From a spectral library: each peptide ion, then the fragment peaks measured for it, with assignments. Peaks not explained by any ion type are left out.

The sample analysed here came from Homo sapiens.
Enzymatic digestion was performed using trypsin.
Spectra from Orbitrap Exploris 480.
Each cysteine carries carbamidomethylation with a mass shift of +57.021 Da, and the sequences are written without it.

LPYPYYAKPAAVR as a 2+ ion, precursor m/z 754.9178
136.076 519 Y immonium
175.119 110 y1
183.149 327 a2
200.139 21 internal AK
211.144 491 b2
233.128 424 internal PY-CO
240.133 23 internal PAA
261.123 371 internal PY
339.202 20 internal PAAV
356.195 55 b3-H2O
358.174 20 internal PYP
374.207 110 b3
424.186 173 internal YPY
438.258 70 y8^2+
471.259 30 b4
495.223 88 internal PYYA
513.314 391 y5
519.789 81 y9^2+
521.235 25 internal PYPY
568.316 667 y10^2+
623.316 47 internal PYYAK
641.412 159 y6
649.848 139 y11^2+
698.373 87 y12^2+
712.445 318 y7
875.508 370 y8
1038.572 232 y9
1118.598 39 y10-NH3
1135.624 999 y10
1298.687 303 y11
1395.744 27 y12
1396.743 29 y12 isotope
Conf.: 99%